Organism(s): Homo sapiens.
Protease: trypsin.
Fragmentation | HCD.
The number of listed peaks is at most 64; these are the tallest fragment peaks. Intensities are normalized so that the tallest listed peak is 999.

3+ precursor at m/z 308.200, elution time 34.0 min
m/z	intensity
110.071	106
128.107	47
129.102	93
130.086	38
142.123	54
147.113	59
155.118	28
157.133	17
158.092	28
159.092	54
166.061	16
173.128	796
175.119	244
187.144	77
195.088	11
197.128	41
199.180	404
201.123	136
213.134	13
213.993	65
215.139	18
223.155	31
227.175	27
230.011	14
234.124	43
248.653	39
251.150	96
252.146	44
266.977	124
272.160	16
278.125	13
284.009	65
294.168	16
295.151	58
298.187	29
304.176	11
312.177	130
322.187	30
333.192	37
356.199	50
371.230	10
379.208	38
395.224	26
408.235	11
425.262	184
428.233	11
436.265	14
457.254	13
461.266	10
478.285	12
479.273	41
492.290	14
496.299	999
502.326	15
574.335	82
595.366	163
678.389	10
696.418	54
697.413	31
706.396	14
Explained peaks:
175.119 → y1 +R
312.177 → y2 +H
425.262 → y3 +L
213.134 → y3 2+
496.299 → y4 +A
248.653 → y4 2+
595.366 → y5 +V
298.187 → y5 2+
696.418 → y6 +T
227.175 → b2 +LI
158.092 → y1-NH3
294.168 → y2-H2O
295.151 → y2-NH3
408.235 → y3-NH3
478.285 → y4-H2O
479.273 → y4-NH3
199.180 → a2
173.128 → internal-TV-CO
187.144 → internal-IT-CO
197.128 → internal-IT-H2O
201.123 → internal-TV
215.139 → internal-IT
223.155 → internal-LH-CO
251.150 → internal-LH
272.160 → internal-TVA
322.187 → internal-ALH
110.071 → imm(H)
Matches:
  LITVALHR: 0.99
Mods: none
Chemical formula: C42H75N13O10
Calculated monoisotopic mass: 921.5760 Da
Matched intensity: 76%
Backbone bonds with an ion: 6 of 7
Taxon: Homo sapiens
Precursor neutral mass: 921.578 Da
Stretches of unproven order: none